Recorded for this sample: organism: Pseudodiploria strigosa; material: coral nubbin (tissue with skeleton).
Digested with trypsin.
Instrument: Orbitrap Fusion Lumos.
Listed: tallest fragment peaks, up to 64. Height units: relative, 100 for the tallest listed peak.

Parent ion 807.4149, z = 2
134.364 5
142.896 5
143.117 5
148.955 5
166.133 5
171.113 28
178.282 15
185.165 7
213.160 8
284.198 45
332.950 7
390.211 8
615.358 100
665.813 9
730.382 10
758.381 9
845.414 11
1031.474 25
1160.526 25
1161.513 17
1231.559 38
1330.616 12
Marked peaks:
390.211 → y4
615.358 → y6
730.382 → y7
845.414 → y8
1031.474 → y10
1160.526 → y11
1231.559 → y12
1330.616 → y13
665.813 → y13(2+)
171.113 → b2
284.198 → b3
143.117 → a2
185.165 → int IV-CO
213.160 → int IV
Candidate: VAIVAEGEDDPKGTGR, probability 0.99
Chemical formula: C67H112N20O26; Monoisotopic mass: 1612.8057 Da; Error: +5.9 ppm; Explained intensity: 83%; Bonds covered: 9 of 15; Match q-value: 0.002; Measured neutral mass: 1612.815 Da; Residues whose order the peaks leave open: V1-A2, G7-E8, P11-K12, G13-R16